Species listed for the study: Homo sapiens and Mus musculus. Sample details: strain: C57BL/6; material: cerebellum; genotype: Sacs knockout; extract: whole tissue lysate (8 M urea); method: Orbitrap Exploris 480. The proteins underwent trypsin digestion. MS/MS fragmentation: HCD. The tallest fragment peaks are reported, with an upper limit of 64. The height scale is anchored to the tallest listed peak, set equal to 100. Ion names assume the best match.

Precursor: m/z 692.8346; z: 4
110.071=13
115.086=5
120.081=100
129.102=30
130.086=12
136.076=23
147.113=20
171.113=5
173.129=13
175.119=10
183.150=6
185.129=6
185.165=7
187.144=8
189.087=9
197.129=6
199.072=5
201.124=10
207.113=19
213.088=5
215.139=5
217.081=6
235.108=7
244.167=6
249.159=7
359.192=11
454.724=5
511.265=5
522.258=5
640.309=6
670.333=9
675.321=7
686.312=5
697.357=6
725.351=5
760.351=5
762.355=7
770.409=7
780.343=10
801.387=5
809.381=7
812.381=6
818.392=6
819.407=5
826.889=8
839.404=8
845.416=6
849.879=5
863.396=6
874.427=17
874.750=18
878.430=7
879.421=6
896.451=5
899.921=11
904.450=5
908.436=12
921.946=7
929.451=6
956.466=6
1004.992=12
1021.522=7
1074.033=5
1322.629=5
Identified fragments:
147.113: y1
359.192: y3
522.258: y4
780.343: y6
908.436: y7
454.724: y7(2+)
1021.522: y8
511.265: y8(2+)
1322.629: y11
697.357: y12(2+)
899.921: y15(2+)
956.466: y16(2+)
1004.992: y17(2+)
670.333: y17(3+)
845.416: y21(3+)
874.427: y22(3+)
235.108: b2
760.351: b6
874.750: b22(3+)
129.102: y1-18
130.086: y1-17
921.946: b16-18(2+)
207.113: a2
213.088: int PD
110.071: imm H
120.081: imm F
136.076: imm Y
Putative peptide: FSQM[+15.9949]LHPIFEEASDVIKEEYPDK, near certain
Mods: oxidation on M4; Molecular formula: C125H186N28O41S; Explained intensity: 61%; Cleavages seen: 13 of 22; From protein: Endoplasmic reticulum resident protein 44 (Erp44, Q9D1Q6); Protein positions: 60-82; Measured neutral mass: 2767.309 Da